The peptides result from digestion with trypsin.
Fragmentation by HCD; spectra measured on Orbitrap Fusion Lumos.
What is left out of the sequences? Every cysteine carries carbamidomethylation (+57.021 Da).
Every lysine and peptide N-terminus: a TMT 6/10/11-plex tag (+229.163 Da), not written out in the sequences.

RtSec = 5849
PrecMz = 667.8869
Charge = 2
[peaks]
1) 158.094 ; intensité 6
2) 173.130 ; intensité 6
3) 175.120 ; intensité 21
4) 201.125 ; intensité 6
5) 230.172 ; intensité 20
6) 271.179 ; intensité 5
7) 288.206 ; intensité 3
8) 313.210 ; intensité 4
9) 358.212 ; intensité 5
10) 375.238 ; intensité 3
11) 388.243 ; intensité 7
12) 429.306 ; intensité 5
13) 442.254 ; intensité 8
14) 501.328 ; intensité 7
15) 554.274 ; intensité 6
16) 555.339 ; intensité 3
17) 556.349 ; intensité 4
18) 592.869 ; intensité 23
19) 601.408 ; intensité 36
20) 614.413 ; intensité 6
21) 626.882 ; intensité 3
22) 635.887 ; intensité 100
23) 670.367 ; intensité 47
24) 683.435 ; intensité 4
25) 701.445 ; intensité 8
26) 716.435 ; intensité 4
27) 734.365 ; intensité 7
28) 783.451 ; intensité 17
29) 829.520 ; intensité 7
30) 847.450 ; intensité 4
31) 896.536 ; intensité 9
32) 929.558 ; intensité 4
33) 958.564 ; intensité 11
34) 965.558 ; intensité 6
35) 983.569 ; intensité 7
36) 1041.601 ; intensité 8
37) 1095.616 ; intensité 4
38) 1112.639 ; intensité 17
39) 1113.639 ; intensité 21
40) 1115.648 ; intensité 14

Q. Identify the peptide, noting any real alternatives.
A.
* M[+15.9949]EIDILSLR	high, 99%

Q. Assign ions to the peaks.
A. [(158.094, "y1-NH3"), (175.120, "y1"), (230.172, "tag ion"), (271.179, "y2-NH3"), (288.206, "y2"), (358.212, "y3-NH3"), (375.238, "y3"), (442.254, "b2-CH4SO"), (555.339, "b3-CH4SO"), (601.408, "y5"), (635.887, "precursor-CH4SO 2+"), (670.367, "b4-CH4SO"), (716.435, "y6"), (734.365, "b4"), (783.451, "b5-CH4SO"), (829.520, "y7"), (847.450, "b5"), (896.536, "b6-CH4SO"), (958.564, "y8"), (983.569, "b7-CH4SO")]